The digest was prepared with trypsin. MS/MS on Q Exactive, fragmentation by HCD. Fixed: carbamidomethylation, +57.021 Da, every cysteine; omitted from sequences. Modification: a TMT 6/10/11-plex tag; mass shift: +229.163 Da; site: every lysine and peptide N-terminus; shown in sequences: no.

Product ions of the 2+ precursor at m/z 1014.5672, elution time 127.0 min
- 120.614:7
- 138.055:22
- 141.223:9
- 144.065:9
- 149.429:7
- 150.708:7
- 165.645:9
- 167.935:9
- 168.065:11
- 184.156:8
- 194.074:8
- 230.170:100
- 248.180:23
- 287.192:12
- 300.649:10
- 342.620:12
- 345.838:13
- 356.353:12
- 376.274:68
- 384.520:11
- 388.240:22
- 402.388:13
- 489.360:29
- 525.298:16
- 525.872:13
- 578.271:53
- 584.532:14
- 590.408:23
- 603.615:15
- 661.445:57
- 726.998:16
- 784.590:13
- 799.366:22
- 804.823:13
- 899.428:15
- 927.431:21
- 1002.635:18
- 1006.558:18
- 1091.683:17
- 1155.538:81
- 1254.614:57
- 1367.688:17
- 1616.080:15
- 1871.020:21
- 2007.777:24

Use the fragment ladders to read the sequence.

Neutral mass 2027.120 Da (precursor m/z 1014.5672, 2+).

y ladder from the C-terminus, baseline water + proton = 19.018:
y1 376.274: +357.256 = K(+229.16)
y2 489.360: +113.086 = L/I
y3 590.408: +101.048 = T
y4 661.445: +71.037 = A
y 1002.635: +341.190 = a stretch that the mass alone does not identify
What is left from the last y ion to MH+: 1025.49 = a stretch that the mass alone does not identify

b ladder (N-terminus first), start = proton (1.007):
b1 287.192: +286.185 = G with the terminal +229.16
b2 388.240: +101.048 = T
b3 525.298: +137.058 = H
b5 799.366: +274.068 = a gap, perhaps C(+57.02) + N
b6 927.431: +128.065 = Q
b8 1155.538: +228.107 = a gap, perhaps D + L/I, or E + V, or M + P
b9 1254.614: +99.076 = V
b10 1367.688: +113.074 = L/I

The complement of y 1002.635 lies 99.07 from b 927.431: V
The complement of y 1002.635 lies 129.04 from b 1155.538: E

Partial sequence: GTH[gap 274.068]QVEVLATLK. Leu and Ile weigh the same, so both are written L.

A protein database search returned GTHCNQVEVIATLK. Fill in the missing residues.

The gap of 274.068 is C[Carbamidomethyl]N, calculated 274.074.
Total: 2027.124 Da calculated, 2027.120 Da from the precursor.

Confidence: confident
Interpreted peaks: 376.274 is y1 | 489.360 is y2 | 590.408 is y3 | 661.445 is y4 | 1002.635 is y7 | 287.192 is b1 | 388.240 is b2 | 525.298 is b3 | 799.366 is b5 | 927.431 is b6 | 1155.538 is b8 | 578.271 is b8++ | 1254.614 is b9 | 1367.688 is b10 | 230.170 is whole tag